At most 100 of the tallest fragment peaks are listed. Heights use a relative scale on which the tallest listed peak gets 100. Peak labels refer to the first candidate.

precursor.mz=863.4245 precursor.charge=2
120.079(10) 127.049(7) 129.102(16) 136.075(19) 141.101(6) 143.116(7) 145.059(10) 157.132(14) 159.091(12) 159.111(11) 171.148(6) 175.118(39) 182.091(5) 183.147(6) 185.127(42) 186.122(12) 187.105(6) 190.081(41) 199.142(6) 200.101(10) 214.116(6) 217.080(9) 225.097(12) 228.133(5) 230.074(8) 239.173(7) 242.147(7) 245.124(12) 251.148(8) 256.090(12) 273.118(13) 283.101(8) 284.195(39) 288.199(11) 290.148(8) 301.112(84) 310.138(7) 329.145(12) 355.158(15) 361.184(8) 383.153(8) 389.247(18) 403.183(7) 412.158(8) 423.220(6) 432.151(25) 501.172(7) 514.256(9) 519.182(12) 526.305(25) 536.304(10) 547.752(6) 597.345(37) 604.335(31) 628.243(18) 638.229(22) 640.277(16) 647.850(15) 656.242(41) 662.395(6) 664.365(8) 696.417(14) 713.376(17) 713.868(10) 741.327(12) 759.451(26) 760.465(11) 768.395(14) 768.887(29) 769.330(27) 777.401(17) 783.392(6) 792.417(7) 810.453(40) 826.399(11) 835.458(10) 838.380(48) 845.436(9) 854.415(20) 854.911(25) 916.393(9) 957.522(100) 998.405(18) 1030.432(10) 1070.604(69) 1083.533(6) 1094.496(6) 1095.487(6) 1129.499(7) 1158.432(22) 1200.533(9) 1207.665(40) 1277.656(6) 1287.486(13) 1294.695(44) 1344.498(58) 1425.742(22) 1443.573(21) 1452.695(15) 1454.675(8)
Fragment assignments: 175.118 is y_1; 288.199 is y_2; 389.247 is y_3; 526.305 is y_4; 597.345 is y_5; 696.417 is y_6; 810.453 is y_7; 957.522 is y_8; 1070.604 is y_9; 1207.665 is y_10; 604.335 is y_10²⁺; 1294.695 is y_11; 647.850 is y_11²⁺; 1425.742 is y_12; 713.376 is y_12²⁺; 777.401 is y_13²⁺; 301.112 is b_2; 432.151 is b_3; 519.182 is b_4; 656.242 is b_5; 769.330 is b_6; 916.393 is b_7; 1030.432 is b_8; 1129.499 is b_9; 1200.533 is b_10; 1277.656 is y_11-NH3; 768.395 is y_13-H2O²⁺; 768.887 is y_13-NH3²⁺; 283.101 is b_2-H2O; 501.172 is b_4-H2O; 638.229 is b_5-H2O; 145.059 is a_1; 273.118 is a_2; 628.243 is a_5; 741.327 is a_6; 854.415 is precursor-H2O²⁺; 854.911 is precursor-NH3²⁺; 186.122 is NV-CO internal; 214.116 is NV internal; 225.097 is SH internal; 251.148 is HL internal; 361.184 is FNV internal; 120.079 is imm. F
Top candidate: (+57.02)-DQMSHLFNVAHTLR
Est. probability: 75%
Alternatives: D(+57.02)QMSHLFNVAHTLR (confidence 10%)
The doubt is over which residue is modified.
From protein: Multifunctional protein CAD (CAD, P27708); Taxon: Homo sapiens

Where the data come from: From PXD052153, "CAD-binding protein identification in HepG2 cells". In terms of species, the sample is from Homo sapiens. Sample conditions: strain: HepG2; material: cell lysate; genotype: stable expression of FLAG-tagged CAD; treatment: pull-down with bait FLAG-CAD; extract: anti-FLAG M2 affinity purification, on-bead tryptic digest. Digestion enzyme: trypsin. Data were collected with HCD fragmentation on Q Exactive.